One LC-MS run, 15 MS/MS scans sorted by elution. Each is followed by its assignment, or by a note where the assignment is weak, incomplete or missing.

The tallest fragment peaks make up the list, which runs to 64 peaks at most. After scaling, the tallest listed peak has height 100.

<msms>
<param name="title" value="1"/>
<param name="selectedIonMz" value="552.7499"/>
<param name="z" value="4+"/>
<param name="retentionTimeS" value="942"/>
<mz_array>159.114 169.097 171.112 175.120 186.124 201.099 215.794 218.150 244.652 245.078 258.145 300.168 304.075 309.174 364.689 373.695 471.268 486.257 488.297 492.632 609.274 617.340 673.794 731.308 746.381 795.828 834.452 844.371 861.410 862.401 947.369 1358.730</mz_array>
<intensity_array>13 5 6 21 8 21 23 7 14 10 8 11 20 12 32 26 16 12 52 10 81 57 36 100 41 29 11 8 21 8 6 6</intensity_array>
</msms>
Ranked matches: not identified

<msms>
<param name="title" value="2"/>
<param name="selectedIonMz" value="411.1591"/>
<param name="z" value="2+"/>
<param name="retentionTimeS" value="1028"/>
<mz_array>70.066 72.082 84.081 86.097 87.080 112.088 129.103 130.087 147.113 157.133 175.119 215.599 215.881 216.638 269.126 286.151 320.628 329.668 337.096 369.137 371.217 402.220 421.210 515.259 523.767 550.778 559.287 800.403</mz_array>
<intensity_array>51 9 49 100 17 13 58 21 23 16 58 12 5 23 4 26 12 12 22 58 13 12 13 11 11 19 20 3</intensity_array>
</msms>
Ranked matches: no confident match

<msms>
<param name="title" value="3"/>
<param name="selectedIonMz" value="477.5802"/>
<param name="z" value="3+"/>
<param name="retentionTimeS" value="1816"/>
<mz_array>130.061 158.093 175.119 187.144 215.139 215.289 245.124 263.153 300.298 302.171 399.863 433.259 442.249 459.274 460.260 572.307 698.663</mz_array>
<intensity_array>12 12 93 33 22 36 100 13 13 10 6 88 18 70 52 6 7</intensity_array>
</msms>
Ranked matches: no confident match

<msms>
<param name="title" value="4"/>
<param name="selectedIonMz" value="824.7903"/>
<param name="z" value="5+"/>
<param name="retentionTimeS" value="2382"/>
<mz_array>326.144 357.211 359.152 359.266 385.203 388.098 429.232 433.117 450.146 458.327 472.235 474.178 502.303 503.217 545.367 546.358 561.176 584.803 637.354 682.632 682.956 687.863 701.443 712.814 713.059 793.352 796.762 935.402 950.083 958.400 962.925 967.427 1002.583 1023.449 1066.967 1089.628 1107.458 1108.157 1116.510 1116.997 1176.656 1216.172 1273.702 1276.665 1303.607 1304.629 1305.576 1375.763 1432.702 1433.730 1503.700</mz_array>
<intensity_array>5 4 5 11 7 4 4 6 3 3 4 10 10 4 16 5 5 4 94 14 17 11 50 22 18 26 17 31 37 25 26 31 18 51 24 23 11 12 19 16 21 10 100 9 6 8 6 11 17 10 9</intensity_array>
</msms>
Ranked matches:
- AAIESGHDDHESHIKQNAHVDDDSHTPSSSDVGVSVIVK: 0.90
Ions assigned: 326.144 int SHT | 357.211 a4 | 359.266 y3 | 385.203 b4 | 433.117 int DDDS | 458.327 y4 | 472.235 b5 | 545.367 y5 | 637.354 y13^2+ | 701.443 y7 | 1002.583 y10 | 1089.628 y11 | 1107.458 b31^3+ | 1176.656 y12 | 1273.702 y13

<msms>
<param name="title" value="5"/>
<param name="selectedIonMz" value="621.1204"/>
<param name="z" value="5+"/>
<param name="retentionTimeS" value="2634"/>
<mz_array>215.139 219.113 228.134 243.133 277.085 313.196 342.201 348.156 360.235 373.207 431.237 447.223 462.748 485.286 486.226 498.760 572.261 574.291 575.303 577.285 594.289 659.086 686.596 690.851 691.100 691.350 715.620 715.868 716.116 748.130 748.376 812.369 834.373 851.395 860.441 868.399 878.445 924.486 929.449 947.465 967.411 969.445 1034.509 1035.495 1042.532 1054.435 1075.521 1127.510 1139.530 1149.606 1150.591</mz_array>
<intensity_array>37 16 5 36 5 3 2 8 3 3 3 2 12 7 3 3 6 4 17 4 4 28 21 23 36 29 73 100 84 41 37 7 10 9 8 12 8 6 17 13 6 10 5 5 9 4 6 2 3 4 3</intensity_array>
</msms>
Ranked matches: not identified

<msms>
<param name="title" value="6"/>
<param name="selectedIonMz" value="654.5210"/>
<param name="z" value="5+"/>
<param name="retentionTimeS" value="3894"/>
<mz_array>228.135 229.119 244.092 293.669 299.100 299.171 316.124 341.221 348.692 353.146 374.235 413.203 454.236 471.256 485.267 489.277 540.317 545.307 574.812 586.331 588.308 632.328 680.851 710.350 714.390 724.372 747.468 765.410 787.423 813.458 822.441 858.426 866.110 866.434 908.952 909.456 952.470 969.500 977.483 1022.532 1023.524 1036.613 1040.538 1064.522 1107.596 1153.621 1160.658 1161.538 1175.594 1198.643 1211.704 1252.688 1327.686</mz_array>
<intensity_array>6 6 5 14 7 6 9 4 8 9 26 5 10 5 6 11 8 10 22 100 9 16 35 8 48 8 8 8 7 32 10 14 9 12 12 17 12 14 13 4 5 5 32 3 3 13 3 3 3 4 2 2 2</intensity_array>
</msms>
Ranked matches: unknown

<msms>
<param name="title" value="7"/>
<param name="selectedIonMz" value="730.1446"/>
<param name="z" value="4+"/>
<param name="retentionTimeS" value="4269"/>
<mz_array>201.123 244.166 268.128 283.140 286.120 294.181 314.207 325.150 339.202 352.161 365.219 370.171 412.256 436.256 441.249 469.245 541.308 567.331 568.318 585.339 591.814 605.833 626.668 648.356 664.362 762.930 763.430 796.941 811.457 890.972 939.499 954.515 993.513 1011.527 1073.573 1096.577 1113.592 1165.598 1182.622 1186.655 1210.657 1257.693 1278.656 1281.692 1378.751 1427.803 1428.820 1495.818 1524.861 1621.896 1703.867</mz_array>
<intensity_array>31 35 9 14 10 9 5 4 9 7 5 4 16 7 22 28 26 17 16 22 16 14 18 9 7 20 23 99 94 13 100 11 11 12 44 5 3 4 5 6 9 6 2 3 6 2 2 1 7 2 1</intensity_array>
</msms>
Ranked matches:
- QPLFVPANSGPSTPPGLALPHAEVQPAPK: 0.90
Protein's organism: Mus musculus
Ions assigned: 244.166 y2 | 283.140 int PAN | 339.202 b3 | 365.219 int PPGL | 370.171 int PANS | 412.256 y4 | 436.256 int PPGLA | 469.245 b4-NH3 | 541.308 y16^3+ | 567.331 b5-H2O | 568.318 b5-NH3 | 585.339 b5 | 762.930 y15^2+ | 763.430 y15^2+ M+1 | 811.457 y16^2+ | 993.513 b10-H2O | 1011.527 b10 | 1073.573 y10 | 1186.655 y11 | 1257.693 y12 | 1278.656 b13-H2O | 1427.803 y14 | 1524.861 y15 | 1621.896 y16

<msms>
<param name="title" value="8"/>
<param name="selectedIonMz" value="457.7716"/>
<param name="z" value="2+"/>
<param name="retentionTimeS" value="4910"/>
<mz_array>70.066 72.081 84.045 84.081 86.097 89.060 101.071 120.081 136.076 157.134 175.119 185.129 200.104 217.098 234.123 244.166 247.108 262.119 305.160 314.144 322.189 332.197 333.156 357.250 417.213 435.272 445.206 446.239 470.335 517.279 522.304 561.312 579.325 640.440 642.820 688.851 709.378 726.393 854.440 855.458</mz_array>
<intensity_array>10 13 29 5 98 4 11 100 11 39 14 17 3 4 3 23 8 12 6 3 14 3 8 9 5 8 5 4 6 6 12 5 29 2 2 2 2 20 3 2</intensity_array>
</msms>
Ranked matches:
- [Gln->pyro-Glu]-QYGLILPK: 0.50
- other: 0.50
Ions assigned: 70.066 imm P | 84.045 a1 | 84.081 imm K-NH3 | 86.097 imm L/I | 101.071 imm Q | 136.076 imm Y | 244.166 y2 | 247.108 a2 | 357.250 y3 | 417.213 a4 | 445.206 b4 | 470.335 y4 | 640.440 y6
Likely co-fragmented peptide: ALFNAQFGSIFR, charge 3, m/z 457.58; its peaks: 175.119 y1 | 185.129 b2 | 322.189 y2 | 332.197 b3 | 435.272 y3 | 446.239 b4 | 517.279 b5 | 522.304 y4 | 579.325 y5 | 726.393 y6

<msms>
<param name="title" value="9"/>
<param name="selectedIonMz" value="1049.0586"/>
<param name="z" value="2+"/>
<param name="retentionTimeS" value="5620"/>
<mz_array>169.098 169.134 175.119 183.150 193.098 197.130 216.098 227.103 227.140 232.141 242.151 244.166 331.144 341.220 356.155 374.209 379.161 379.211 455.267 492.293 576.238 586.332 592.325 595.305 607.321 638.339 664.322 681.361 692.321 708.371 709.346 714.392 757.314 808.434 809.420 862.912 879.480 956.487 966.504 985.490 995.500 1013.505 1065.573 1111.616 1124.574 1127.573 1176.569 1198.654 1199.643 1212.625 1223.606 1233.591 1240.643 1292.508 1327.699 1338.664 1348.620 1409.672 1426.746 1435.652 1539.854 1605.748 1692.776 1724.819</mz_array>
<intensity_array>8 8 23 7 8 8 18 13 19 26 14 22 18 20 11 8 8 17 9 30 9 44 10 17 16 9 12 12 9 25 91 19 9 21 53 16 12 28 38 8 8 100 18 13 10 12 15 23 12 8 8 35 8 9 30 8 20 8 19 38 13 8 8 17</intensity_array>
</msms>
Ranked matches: not identified

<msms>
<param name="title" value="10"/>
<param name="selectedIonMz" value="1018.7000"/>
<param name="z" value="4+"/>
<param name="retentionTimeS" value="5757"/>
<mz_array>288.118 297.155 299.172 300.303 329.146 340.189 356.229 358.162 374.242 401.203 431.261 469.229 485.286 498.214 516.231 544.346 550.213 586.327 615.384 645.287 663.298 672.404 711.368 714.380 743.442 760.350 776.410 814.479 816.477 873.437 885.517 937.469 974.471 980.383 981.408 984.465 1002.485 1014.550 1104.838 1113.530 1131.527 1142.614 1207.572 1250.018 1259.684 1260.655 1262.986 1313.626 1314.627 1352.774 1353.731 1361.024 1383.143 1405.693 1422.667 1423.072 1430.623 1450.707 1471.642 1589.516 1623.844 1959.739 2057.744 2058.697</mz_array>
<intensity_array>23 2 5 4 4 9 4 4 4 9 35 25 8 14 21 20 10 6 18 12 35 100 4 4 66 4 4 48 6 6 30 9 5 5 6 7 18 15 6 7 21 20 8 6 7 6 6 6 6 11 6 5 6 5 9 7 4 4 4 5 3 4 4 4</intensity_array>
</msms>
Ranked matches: no confident match

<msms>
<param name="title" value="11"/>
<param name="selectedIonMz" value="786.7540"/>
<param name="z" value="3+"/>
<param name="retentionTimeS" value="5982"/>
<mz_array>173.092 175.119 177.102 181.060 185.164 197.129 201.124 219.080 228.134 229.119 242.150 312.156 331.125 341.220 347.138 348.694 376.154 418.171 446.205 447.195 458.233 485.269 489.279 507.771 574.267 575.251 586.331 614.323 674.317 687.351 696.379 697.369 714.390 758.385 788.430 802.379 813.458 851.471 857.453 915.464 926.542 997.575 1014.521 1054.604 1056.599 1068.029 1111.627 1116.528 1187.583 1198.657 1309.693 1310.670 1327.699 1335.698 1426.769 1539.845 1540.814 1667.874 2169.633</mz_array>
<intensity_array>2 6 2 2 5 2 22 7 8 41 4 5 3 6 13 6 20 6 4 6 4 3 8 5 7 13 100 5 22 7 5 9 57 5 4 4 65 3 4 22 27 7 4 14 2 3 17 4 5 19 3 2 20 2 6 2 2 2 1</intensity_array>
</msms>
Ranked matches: none found

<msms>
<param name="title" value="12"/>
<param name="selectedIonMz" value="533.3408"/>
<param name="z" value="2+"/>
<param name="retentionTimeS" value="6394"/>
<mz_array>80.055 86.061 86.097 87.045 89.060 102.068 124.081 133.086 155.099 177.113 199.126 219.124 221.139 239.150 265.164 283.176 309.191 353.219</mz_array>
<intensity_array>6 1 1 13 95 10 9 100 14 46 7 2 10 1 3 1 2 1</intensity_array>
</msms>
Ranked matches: no peptide assigned

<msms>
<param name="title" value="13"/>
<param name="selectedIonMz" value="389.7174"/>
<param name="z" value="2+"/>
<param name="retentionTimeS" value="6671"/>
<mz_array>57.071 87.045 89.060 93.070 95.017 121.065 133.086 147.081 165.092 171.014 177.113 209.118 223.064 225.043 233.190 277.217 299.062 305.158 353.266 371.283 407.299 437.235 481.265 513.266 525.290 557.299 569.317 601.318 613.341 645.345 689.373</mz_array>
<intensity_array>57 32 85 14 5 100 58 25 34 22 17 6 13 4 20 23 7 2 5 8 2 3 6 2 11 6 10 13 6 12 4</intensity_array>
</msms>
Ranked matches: no reliable match

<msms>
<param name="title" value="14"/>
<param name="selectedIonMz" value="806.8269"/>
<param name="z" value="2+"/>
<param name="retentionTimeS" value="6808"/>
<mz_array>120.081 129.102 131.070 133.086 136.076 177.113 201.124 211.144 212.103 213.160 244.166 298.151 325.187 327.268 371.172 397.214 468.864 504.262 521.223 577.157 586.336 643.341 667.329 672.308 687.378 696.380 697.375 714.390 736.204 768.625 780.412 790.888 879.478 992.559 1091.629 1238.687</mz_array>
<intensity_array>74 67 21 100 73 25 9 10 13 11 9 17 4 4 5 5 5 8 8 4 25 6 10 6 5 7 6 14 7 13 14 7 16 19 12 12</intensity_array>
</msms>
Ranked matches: no peptide assigned

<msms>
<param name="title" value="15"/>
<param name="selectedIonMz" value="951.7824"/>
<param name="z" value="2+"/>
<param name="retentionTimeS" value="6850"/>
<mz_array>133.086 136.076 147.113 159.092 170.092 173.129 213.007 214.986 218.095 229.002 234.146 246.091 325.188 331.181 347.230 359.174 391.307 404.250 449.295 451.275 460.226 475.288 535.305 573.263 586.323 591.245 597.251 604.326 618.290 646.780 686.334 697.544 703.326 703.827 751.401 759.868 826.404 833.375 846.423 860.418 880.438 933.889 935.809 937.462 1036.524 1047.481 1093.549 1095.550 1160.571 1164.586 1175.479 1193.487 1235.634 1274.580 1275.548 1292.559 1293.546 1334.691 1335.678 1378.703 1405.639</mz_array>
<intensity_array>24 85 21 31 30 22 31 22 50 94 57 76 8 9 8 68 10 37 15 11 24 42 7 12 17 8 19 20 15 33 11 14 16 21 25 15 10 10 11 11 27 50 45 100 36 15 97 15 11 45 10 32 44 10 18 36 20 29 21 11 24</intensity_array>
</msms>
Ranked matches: no reliable match

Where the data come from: The sample originates from Mus musculus. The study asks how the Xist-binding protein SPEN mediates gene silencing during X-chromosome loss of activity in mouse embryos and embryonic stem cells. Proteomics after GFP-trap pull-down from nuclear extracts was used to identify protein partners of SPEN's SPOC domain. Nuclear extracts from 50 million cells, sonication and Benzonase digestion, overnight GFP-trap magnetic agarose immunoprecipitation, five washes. Conditions of this sample: material: nuclear extract; extract: GFP-trap immunoprecipitate. The proteins underwent trypsin digestion. Spectra from Q Exactive HF-X, fragmentation method HCD.